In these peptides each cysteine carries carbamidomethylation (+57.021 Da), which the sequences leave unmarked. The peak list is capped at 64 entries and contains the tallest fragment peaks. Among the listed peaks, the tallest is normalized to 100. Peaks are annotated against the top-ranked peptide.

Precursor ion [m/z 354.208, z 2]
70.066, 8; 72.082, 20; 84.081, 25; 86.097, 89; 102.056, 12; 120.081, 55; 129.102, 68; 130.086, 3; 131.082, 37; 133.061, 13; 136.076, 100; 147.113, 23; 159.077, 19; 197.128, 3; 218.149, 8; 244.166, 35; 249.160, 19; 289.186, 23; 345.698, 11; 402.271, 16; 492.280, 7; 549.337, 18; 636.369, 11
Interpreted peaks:
147.113 y1
218.149 y2
289.186 y3
402.271 y4
549.337 y5
636.369 y6
159.077 b2
129.102 y1-H2O
130.086 y1-NH3
131.082 a2
345.698 precursor-NH3++
84.081 imm K-NH3
86.097 imm L/I
120.081 imm F
Best hit: ASFLAAK
Match confidence: near certain
Modifications: none | Intensity explained: 65% | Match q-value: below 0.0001 | From protein: DUF3313 domain-containing protein (PP_3145, Q88I56) | Location: 263-269 | Species: Pseudomonas putida | Precursor neutral mass: 706.401 Da | Residues whose order the peaks leave open: none

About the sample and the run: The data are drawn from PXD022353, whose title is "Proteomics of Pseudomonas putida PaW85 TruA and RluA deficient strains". The sample derives from Pseudomonas putida KT2440. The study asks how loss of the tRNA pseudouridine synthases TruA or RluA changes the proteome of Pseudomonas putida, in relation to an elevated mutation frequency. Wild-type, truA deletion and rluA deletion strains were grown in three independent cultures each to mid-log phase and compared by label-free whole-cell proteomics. Recorded for this sample: strain: PaW85 (KT2440 isogenic); material: whole cells; genotype: wild type; medium: M9 glucose + casamino acids; time: mid-log phase. The peptides result from digestion with trypsin. The data come from LTQ Orbitrap XL.